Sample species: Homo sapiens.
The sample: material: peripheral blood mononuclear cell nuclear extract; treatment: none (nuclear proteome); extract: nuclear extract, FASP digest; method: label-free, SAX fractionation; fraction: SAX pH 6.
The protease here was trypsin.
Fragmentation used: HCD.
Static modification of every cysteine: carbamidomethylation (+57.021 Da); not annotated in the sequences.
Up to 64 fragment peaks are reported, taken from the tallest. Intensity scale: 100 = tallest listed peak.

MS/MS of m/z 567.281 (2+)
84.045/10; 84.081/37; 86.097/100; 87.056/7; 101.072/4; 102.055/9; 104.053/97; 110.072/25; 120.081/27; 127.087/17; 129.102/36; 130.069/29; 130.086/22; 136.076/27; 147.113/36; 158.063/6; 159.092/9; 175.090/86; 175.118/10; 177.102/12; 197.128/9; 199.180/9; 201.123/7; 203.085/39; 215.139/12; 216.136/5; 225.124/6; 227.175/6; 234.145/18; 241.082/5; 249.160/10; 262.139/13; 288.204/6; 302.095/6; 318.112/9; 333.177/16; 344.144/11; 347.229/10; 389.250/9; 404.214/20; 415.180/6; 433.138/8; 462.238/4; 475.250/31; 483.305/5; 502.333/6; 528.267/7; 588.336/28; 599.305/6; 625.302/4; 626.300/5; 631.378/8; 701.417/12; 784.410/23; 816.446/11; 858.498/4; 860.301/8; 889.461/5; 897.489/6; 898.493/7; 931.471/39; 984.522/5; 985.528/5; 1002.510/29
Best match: MADDLLAAADK (favoured, 70%); MADN(+0.98)LLAAADK (outside chance, 20%)
More than one peptide fits the precursor and some of the fragments.
Observed mass: 1132.547 Da
Identified fragments (first sequence): [(84.08, "imm(K-NH3)"), (86.10, "imm(L/I)"), (104.05, "imm(M)"), (129.10, "y1-H2O"), (130.09, "y1-NH3"), (147.11, "y1"), (175.09, "a2"), (199.18, "int. LL-CO"), (203.09, "b2"), (227.18, "int. LL"), (262.14, "y2"), (302.10, "int. ADD"), (318.11, "b3"), (333.18, "y3"), (344.14, "int. DDL"), (404.21, "y4"), (415.18, "int. ADDL"), (433.14, "b4"), (475.25, "y5"), (588.34, "y6"), (701.42, "y7"), (816.45, "y8"), (931.47, "y9"), (1002.51, "y10")]